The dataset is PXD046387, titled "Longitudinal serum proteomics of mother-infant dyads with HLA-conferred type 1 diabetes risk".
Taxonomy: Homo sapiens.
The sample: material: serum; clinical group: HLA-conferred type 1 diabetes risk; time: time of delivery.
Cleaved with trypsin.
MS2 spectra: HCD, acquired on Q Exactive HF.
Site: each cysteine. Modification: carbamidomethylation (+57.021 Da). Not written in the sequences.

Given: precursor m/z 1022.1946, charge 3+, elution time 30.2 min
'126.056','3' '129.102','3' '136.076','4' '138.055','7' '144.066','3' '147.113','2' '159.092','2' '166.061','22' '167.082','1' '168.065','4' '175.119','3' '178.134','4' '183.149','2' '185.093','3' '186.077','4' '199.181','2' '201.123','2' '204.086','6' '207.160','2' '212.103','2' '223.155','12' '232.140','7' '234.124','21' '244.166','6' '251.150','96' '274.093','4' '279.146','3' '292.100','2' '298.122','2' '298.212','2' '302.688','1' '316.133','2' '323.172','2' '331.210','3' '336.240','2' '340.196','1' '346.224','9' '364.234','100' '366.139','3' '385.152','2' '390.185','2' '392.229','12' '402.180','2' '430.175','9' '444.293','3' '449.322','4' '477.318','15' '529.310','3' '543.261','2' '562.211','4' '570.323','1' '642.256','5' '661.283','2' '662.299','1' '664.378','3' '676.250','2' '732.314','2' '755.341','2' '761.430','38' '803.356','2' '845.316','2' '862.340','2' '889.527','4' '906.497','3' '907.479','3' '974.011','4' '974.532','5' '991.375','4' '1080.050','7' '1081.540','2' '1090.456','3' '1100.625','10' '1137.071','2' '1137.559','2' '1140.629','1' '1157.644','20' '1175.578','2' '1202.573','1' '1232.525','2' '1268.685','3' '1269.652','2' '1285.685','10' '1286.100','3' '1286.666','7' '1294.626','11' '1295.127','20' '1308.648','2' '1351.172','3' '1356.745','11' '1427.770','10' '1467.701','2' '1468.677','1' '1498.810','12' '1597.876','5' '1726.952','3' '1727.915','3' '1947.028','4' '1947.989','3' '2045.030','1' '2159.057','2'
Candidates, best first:
* IHILPSMNPDGYEVAAAQGPNKPGYLVGR [99%]
Formula: C137H214N38O40S; Bond coverage: 22 of 28; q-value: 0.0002; From protein: Carboxypeptidase N catalytic chain (CPN1, P15169); Location: 123-151; Measured neutral mass: 3063.562 Da
Assignments: 136.076 imm. Y; 167.082 internal-PS-H2O; 175.119 y1; 185.093 internal-PS; 212.103 internal-NP; 223.155 a2; 232.140 y2; 251.150 b2; 298.122 internal-PSM-H2O; 316.133 internal-PSM; 331.210 y3; 336.240 a3; 340.196 internal-PNK; 346.224 b3-H2O; 364.234 b3; 430.175 internal-PSMN; 444.293 y4; 449.322 a4; 477.318 b4; 562.211 internal-PDGYE; 642.256 internal-PSMNPD; 661.283 internal-PDGYEV; 664.378 y6; 761.430 y7; 889.527 y8; 906.497 b8; 974.011 y19(2+); 1080.050 y21(2+); 1100.625 y10; 1137.071 y22(2+); 1140.629 y11-NH3; 1157.644 y11; 1175.578 b11; 1202.573 y23(2+); 1268.685 y12-NH3; 1285.685 y12; 1286.100 y25-NH3(2+); 1294.626 y25(2+); 1295.127 y25(2+) isotope; 1351.172 y26(2+); 1356.745 y13; 1427.770 y14; 1467.701 b13; 1498.810 y15; 1597.876 y16; 1947.028 y19; 2045.030 y20-NH3; 2159.057 y21